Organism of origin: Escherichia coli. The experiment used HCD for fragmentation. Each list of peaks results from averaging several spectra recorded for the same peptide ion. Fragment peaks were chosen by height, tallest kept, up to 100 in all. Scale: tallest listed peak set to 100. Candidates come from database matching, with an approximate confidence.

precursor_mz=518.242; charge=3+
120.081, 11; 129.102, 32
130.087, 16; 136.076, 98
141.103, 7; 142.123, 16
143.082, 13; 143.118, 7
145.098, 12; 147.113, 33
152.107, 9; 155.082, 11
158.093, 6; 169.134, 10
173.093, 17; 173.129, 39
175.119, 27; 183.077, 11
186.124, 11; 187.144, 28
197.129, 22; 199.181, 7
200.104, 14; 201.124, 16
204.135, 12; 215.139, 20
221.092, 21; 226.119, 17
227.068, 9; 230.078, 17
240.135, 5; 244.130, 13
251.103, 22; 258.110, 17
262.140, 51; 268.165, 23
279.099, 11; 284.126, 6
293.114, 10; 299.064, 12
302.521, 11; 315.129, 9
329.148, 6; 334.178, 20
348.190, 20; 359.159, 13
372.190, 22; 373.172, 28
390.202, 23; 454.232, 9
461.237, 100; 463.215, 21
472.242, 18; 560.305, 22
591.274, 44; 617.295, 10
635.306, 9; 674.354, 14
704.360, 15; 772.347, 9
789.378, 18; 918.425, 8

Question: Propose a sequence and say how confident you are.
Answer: LTAADYEDNVAQDK, high, 99%

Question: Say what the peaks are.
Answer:
  461.237 y4
  136.076 imm Y
  262.140 y2
  147.113 y1
  129.102 y1-H2O
  373.172 y3-NH3
  187.144 a2
  390.202 y3
  268.165 b3-H2O
  251.103 internal DY-CO
  560.305 y5
  197.129 b2-H2O
  372.190 y3-H2O
  215.139 b2
  789.378 y7
  472.242 b5
  230.078 internal DN
  258.110 internal AAD
  173.093 internal TA
  130.087 y1-NH3
  200.104 internal AQ
  674.354 y6
  359.159 internal TAAD
  143.082 internal AA
  244.130 y2-H2O
  145.098 internal TA-CO
  155.082 internal TA-H2O
  279.099 internal DY
  293.114 internal YE
  617.295 b6-H2O
  454.232 b5-H2O
  315.129 internal AQD
  635.306 b6
  772.347 y7-NH3
  918.425 y8
  329.148 internal DNV

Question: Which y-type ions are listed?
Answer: y1, y2, y3, y4, y5, y6, y7 and y8.

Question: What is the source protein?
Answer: 2-methylcitrate dehydratase (prpD, P77243), residues 361 to 374.

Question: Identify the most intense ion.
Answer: At m/z 461.237: y4, corresponding to the last 4 residues (AQDK), charge 1+.

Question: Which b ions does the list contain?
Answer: b2, b5 and b6.